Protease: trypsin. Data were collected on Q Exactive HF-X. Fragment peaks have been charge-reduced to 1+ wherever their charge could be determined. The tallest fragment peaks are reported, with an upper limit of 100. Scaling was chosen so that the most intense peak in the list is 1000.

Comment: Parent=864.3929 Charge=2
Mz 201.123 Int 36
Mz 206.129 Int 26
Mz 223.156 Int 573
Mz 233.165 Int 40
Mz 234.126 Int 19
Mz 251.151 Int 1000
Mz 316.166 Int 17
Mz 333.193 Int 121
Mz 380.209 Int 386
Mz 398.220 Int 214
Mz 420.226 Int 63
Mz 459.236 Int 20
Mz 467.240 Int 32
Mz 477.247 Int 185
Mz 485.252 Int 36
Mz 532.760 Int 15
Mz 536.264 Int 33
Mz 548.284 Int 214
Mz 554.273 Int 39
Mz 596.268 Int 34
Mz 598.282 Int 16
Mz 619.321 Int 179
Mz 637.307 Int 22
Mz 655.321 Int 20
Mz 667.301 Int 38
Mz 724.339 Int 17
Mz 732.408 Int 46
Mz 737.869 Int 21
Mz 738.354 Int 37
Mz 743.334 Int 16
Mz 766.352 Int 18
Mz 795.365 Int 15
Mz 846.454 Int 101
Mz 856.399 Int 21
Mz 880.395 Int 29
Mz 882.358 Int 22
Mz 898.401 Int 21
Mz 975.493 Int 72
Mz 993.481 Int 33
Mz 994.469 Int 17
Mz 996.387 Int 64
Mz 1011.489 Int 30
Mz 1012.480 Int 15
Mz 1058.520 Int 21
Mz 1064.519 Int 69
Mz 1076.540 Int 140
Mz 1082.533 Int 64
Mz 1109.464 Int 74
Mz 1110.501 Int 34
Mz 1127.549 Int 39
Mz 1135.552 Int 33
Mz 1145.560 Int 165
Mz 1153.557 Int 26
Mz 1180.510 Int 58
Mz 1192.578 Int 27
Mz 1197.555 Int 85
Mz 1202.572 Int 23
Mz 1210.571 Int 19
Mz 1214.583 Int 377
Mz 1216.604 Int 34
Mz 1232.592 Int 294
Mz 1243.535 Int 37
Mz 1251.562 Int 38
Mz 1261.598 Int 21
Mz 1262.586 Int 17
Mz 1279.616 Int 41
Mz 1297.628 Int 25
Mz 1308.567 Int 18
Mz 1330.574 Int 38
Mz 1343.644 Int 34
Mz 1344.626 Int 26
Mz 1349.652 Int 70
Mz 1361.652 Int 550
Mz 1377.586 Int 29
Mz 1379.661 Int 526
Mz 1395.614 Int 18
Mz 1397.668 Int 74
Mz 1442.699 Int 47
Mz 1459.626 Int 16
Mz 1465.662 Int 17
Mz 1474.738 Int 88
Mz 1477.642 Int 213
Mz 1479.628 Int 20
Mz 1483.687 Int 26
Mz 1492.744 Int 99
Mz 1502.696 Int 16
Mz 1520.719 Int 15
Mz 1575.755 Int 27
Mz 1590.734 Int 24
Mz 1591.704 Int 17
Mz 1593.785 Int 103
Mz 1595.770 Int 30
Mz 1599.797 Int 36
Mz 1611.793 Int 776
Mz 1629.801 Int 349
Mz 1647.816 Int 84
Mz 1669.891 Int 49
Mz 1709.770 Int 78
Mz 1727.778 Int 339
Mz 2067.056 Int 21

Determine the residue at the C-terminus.
Lysine (K)

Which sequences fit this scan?
HLFSS(ph)TENLAAGSWK (0.95)

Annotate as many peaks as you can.
b2+ (251.15) | a2+ (223.16) | y13-H3PO4+ (1379.66) | b3-H2O+ (380.21) | precursor+ (1727.78) | y12-H3PO4+ (1232.59) | y5+ (548.28) | b3+ (398.22) | y13+ (1477.64) | y4+ (477.25) | y6+ (619.32) | y11-H3PO4+ (1145.56) | y10+ (1076.54) | y2+ (333.19) | y8+ (846.45) | y14-H3PO4+ (1492.74) | b9+ (1109.46) | y9+ (975.49) | b10-H3PO4+ (1082.53) | b8+ (996.39) | y3+ (420.23) | b10+ (1180.51) | y7+ (732.41) | b5-H3PO4+ (554.27) | y12+ (1330.57) | y11+ (1243.54) | b4+ (485.25) | b4-H2O+ (467.24) | b9-H3PO4+ (1011.49) | b13-H2O+ (1377.59) | b13-H3PO4+ (1297.63) | y14+ (1590.73) | b8-H3PO4+ (898.40) | b6-H3PO4+ (655.32) | y4-H2O+ (459.24) | b12+ (1308.57) | y2-NH3+ (316.17) | y13-H2O+ (1459.63)

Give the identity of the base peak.
The signal at m/z 251.151 is annotated b2+: the first 2 residues (HL), charge 1+.

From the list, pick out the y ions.
y2, y3, y4, y5, y6, y7, y8, y9, y10, y11, y12, y13 and y14.

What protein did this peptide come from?
Rab11 family-interacting protein 1 (RAB11FIP1, Q6WKZ4), residues 353 to 367.